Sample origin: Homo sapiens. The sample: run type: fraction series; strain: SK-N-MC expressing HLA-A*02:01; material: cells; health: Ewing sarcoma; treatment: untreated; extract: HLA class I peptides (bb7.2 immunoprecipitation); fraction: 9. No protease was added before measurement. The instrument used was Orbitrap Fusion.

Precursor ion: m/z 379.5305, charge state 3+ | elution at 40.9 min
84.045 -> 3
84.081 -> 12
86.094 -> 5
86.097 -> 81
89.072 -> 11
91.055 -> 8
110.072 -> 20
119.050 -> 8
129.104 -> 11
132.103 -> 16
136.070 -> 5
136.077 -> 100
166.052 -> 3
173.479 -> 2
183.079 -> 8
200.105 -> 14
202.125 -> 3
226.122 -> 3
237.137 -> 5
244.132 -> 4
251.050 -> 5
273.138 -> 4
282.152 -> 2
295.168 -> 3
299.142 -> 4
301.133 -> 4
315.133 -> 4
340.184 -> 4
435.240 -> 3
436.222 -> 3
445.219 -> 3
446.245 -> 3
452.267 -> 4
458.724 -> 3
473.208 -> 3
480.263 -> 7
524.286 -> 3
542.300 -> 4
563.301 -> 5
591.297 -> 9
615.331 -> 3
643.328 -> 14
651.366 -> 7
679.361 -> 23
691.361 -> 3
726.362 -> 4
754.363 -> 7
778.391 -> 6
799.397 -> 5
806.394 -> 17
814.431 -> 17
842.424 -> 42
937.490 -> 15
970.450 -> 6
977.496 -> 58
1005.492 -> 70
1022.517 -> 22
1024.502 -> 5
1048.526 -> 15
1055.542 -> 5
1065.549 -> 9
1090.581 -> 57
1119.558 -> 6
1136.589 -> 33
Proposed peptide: AQDKVHYYI - 99%
Modified residues: none | Chemical formula: C53H77N13O15 | Error: +3.0 ppm | Cleavages seen: 7 of 8 | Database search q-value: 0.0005 | Taxon: Homo sapiens | Measured neutral mass: 1135.570 Da
Peak labels: 132.103 is y1; 295.168 is y2; 937.490 is y7; 1065.549 is y8; 200.105 is b2; 315.133 is b3; 542.300 is b5; 679.361 is b6; 340.184 is b6^2; 842.424 is b7; 1005.492 is b8; 1048.526 is y8-NH3; 183.079 is b2-NH3; 524.286 is b5-H2O; 651.366 is a6; 814.431 is a7; 977.496 is a8; 1136.589 is prec; 237.137 is VH internal; 244.132 is DK internal; 273.138 is HY-CO internal; 301.133 is HY internal; 480.263 is DKVH internal; 84.045 is Q-NH3 immonium; 84.081 is K-NH3 immonium; 86.097 is L/I immonium; 110.072 is H immonium; 136.077 is Y immonium